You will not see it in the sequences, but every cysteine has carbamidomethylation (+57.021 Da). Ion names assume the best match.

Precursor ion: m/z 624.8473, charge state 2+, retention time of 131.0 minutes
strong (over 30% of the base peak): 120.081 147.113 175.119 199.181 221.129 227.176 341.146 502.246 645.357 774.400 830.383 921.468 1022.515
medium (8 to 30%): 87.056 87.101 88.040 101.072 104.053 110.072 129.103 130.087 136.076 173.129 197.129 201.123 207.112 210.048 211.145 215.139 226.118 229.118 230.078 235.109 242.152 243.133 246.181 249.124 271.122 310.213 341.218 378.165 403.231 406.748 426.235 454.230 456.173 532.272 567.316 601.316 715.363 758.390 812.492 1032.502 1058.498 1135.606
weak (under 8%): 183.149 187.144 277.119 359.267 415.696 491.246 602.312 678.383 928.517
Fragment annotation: 120.08 imm. F, 175.12 y1, 199.18 a2, 227.18 b2, 310.21 b3-H2O, 378.17 int(TFE), 403.23 y3, 532.27 y4, 645.36 y5, 774.40 y6, 921.47 y7, 1022.52 y8, 1135.61 y9
Leading candidate: ILTFEIEVER [confident]
PTMs: none
Error: +3.1 ppm
Explained intensity: 38%
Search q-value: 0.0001
From protein: Alpha-mannosidase (aman-1, Q20829)
Location: 941-950
Precursor neutral mass: 1247.680 Da
Order taken from the database: V8-E9
Looks chimeric with: MRVDVNDLDPQDIIVK [z=3] - 147.11 y1, 246.18 y2, 359.27 y3, 502.25 b4, 601.32 b5, 812.49 y7, 830.38 b7, 1058.50 b9

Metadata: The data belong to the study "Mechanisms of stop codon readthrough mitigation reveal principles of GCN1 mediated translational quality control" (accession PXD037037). Species in the dataset: Caenorhabditis elegans and Homo sapiens. Enzyme used for proteolysis: trypsin. How were the spectra acquired? On Q Exactive HF, using HCD.